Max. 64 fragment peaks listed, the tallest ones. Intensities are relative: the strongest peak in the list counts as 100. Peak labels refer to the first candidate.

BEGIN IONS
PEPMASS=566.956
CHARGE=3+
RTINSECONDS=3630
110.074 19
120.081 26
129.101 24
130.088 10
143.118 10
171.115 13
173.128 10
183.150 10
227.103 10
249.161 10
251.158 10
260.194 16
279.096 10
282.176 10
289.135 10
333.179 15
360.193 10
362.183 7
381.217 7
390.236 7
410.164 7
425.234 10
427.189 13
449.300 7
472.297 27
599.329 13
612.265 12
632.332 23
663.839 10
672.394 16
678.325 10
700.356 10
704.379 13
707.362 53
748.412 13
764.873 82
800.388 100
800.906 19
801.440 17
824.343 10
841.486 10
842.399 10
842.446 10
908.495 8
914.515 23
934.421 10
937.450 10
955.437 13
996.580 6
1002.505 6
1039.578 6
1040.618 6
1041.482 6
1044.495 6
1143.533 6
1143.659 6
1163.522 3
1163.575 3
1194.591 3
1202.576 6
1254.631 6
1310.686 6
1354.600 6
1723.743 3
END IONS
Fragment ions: y14++ = 800.388, y13++ = 764.873, y12++ = 707.362, immonium F = 120.081, y10++ = 599.329, b2 = 171.115, a2 = 143.118, y11++ = 663.839
Plausible peptides: {"VADSEAERLTAFFSR": "90%"}
Calculated monoisotopic mass: 1697.8373 Da; Precursor neutral mass: 1697.846 Da

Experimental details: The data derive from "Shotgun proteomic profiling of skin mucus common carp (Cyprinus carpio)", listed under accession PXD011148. Species of origin: Cyprinus carpio. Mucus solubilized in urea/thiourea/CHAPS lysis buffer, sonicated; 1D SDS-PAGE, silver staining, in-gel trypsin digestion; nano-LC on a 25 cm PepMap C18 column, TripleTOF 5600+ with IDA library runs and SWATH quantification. Sample details: material: skin mucus; treatment: Ichthyophthirius multifiliis exposure by cohabitation; time: 9 days post-exposure; group: exposed 9 days. Enzyme: trypsin. MS instrument: TripleTOF 5600.